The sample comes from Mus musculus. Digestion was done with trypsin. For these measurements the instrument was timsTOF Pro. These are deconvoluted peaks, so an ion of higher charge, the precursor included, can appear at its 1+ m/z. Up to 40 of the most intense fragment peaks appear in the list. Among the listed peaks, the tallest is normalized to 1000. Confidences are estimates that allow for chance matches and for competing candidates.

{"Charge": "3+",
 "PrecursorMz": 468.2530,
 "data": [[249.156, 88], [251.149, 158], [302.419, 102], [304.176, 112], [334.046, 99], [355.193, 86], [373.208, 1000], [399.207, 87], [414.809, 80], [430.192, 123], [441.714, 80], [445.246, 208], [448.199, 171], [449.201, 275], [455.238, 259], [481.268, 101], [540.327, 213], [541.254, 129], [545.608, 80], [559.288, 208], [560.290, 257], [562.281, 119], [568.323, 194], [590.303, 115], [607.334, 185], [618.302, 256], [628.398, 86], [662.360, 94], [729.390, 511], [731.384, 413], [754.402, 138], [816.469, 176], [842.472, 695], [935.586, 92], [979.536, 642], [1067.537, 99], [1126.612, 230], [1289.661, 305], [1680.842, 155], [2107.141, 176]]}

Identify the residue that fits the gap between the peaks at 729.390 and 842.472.
Gap of 113.082 observed, consistent with residue mass 113.084 for leucine or isoleucine (L/I).

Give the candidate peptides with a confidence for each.
LYFHLGIWPEK - high, 99%

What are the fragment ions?
a2 = 249.156, internal HL = 251.149, y3-H2O = 355.193, y3 = 373.208, internal YFH = 448.199, internal FHLG = 455.238, y8-H2O++ = 481.268, y4 = 559.288, y6 = 729.390, b6 = 731.384, y7 = 842.472, y8 = 979.536, y9 = 1126.612, y10 = 1289.661

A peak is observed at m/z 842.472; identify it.
The peak at m/z 842.472 belongs to y7, i.e. the last 7 residues (LGIWPEK), charge 1+.